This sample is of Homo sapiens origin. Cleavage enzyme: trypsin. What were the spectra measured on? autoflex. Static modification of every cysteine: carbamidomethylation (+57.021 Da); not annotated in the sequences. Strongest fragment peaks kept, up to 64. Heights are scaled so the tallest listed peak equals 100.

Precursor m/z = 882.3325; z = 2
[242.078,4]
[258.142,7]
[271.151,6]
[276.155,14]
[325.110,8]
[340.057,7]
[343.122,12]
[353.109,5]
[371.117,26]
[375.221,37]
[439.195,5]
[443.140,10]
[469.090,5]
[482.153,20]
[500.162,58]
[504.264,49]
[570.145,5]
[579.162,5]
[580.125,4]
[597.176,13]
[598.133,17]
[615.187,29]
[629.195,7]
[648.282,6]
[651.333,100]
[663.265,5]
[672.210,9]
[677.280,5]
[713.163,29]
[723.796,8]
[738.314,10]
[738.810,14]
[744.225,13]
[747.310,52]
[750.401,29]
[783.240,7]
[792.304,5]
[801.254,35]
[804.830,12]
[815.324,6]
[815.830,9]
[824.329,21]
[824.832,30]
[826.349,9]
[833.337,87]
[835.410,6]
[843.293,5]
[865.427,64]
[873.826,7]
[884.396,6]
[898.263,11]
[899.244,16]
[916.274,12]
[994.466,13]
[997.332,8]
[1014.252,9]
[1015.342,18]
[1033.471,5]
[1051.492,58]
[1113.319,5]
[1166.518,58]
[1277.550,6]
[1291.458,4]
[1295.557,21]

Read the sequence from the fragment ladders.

The precursor's neutral mass is 1762.650 Da, given m/z 882.3325 and charge 2+.

Start at 19.018 (water plus a proton) and follow the y series from the C-terminus:
y2 276.155: +257.137 = a gap, perhaps E + K, or R + T
y3 375.221: +99.066 = V
y4 504.264: +129.043 = E
y5 651.333: +147.069 = F
y6 750.401: +99.068 = V
y7 865.427: +115.026 = D
y8 994.466: +129.039 = E
y9 1051.492: +57.026 = G
y10 1166.518: +115.026 = D
y11 1295.557: +129.039 = E
Between the last y ion and the whole peptide (MH+): 468.10 = a gap, not read here

b ions, from the N-terminus, starting at a proton (1.007):
b? 469.090: +468.083 = a gap, not read here
b? 598.133: +129.043 = E
b? 713.163: +115.030 = D
b? 1014.252: +301.089 = a gap, perhaps D + W
b? 1113.319: +99.067 = V

Result: <468.083>EDGEDVFEV<257.137>, incomplete where a mass is shown.

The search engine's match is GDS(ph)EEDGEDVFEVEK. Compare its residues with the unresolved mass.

468.083: GDS(ph)E, 468.089 by calculation
257.137: EK, 257.138 by calculation
The whole peptide comes to 1762.646 Da, against 1762.650 measured.

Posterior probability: 99%
Peak labels: y2 (276.155) | y3 (375.221) | y4 (504.264) | y5 (651.333) | y6 (750.401) | y7 (865.427) | y8 (994.466) | y9 (1051.492) | y10 (1166.518) | y11 (1295.557) | y11++ (648.282) | b4 (469.090) | b5 (598.133) | b6 (713.163) | b9 (1014.252) | b10 (1113.319) | y2-H2O (258.142) | y9-H2O (1033.471) | y11-H2O (1277.550) | y13-H3PO4++ (747.310) | y14-H3PO4++ (804.830) | b3-H3PO4 (242.078) | b4-H3PO4 (371.117) | b5-H3PO4 (500.162) | b5-H2O (580.125) | b6-H3PO4 (615.187) | b7-H3PO4 (672.210) | b8-H3PO4 (801.254) | b9-H3PO4 (916.274) | b10-H3PO4 (1015.342) | b12-H3PO4 (1291.458) | a5 (570.145) | prec-H3PO4++ (833.337)